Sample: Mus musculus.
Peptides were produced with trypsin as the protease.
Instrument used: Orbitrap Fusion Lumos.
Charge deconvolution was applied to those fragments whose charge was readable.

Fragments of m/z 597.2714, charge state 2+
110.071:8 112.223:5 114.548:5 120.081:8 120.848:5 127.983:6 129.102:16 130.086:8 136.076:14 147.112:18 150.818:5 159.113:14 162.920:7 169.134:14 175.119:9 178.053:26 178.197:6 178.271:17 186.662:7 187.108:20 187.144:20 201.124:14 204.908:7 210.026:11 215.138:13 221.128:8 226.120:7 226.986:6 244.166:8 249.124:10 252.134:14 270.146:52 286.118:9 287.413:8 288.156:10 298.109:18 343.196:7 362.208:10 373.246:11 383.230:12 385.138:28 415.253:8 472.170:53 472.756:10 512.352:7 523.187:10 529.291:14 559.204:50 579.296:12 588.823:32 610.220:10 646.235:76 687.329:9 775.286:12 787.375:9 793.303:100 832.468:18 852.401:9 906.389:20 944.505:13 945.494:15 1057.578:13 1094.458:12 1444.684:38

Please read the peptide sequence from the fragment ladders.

In neutral form, the 2+ precursor at m/z 597.2714 has a mass of 1192.528 Da.

Series: y; read from: C-terminus; start: water plus a proton (19.018):
y1 147.112: +128.094 = K
y2 298.109: +150.997 = C(+47.98)
y3 385.138: +87.029 = S
y4 472.170: +87.032 = S
y5 559.204: +87.034 = S
y6 646.235: +87.031 = S
y7 793.303: +147.068 = F
y8 906.389: +113.086 = L/I
y10 1094.458: +188.069 = a gap (could be G + M, or S + T, in either order)
Mass difference, last y ion to MH+: 99.08 = V

b series, read from the N-terminus, starting from a proton (1.007):
b2 187.108: +186.101 = a gap (could be S + V, in either order)
b3 288.156: +101.048 = T

b 187.108 plus y 1094.458 differs from the neutral mass plus two protons by 87.02 = S

The sequence assigned to this spectrum is VSTIFSSSSC(triox)K, and its computed mass is 1192.528 Da. The mass differences alone cannot distinguish L from I.

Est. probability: 90%
Peak identities: 793.303 (y7), 646.235 (y6), 472.170 (y4), 270.146 (b3-H2O), 559.204 (y5), 385.138 (y3), 187.144 (int TI-CO), 906.389 (y8), 187.108 (b2), 298.109 (y2), 147.112 (y1), 129.102 (y1-H2O), 159.113 (a2), 215.138 (int TI), 775.286 (y7-H2O), 383.230 (b4-H2O), 1094.458 (y10), 288.156 (b3), 362.208 (int TIF), 120.081 (immonium F), 130.086 (y1-NH3)